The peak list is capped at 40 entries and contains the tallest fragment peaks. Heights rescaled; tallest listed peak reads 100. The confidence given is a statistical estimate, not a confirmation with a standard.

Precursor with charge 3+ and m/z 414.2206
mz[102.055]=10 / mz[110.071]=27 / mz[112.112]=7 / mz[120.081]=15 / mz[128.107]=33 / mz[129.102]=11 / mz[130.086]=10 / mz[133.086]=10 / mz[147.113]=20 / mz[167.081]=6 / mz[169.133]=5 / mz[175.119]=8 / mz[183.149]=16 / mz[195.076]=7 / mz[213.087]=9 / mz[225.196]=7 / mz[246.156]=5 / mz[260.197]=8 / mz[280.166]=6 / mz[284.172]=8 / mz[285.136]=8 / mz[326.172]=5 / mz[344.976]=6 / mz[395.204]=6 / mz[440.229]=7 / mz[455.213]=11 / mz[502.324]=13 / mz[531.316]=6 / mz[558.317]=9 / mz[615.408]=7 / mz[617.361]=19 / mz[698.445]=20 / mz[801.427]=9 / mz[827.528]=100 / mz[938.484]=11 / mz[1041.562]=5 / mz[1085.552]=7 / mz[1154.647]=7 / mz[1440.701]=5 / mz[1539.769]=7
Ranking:
#1 [Acetyl]-LFHAAEFVHK (prob. 80%)
Labelled peaks: 102.055 = immonium E, 110.071 = immonium H, 120.081 = immonium F, 128.107 = a1, 129.102 = y1-H2O, 130.086 = y1-NH3, 147.113 = y1, 284.172 = y2, 440.229 = b3, 801.427 = y7, 938.484 = y8, 1085.552 = y9

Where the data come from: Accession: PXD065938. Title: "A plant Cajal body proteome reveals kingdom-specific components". This sample is of Nicotiana benthamiana origin. Sample conditions: material: leaf nuclear fractions and isolated Cajal bodies; extract: fluorescence-activated sorted nuclei and particles, crosslink reversed; method: label-free, Orbitrap Exploris 480, top20 HCD; pooled peak list. Protease used: trypsin. These are deconvoluted peaks, so an ion of higher charge, the precursor included, can appear at its 1+ m/z.